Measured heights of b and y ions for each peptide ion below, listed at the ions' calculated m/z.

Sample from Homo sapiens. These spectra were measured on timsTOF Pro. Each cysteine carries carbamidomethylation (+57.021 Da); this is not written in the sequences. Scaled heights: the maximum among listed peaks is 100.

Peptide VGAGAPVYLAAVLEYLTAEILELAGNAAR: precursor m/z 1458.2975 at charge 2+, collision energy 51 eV
1069.604 / 67 [b12+]
970.536 / 100 [b11+]
914.505 / 70 [y9+]
899.499 / 37 [b10+]
828.461 / 75 [b9+]

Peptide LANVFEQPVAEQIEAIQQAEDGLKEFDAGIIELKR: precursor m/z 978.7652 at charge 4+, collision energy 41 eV
1457.761 / 66 [y26++]
1237.150 / 65 [y22++]
1172.629 / 77 [y21++]
1137.110 / 89 [y20++]
1080.568 / 85 [y19++]
1069.568 / 100 [b10+]
998.531 / 41 [b9+]
899.567 / 57 [y8+]
899.462 / 58 [b8+]
802.409 / 38 [b7+]
794.956 / 86 [y14++]
674.351 / 75 [b6+]
545.341 / 36 [y4+]
545.308 / 59 [b5+]
398.240 / 42 [b4+]

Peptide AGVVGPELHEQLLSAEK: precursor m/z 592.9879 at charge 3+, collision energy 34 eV
1054.553 / 73 [y9+]
917.494 / 8 [y8+]
725.880 / 100 [y13++]
697.370 / 75 [y12++]
660.393 / 95 [y6+]
584.322 / 8 [y10++]
547.309 / 55 [y5+]
434.225 / 86 [y4+]
347.193 / 77 [y3+]

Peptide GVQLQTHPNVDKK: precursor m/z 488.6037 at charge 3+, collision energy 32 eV
938.505 / 36 [y8+]
837.458 / 38 [y7+]
700.399 / 100 [y6+]
603.346 / 24 [y5+]
590.328 / 62 [y10++]
489.303 / 7 [y4+]
431.233 / 81 [b8++]
390.235 / 49 [y3+]
285.156 / 16 [b3+]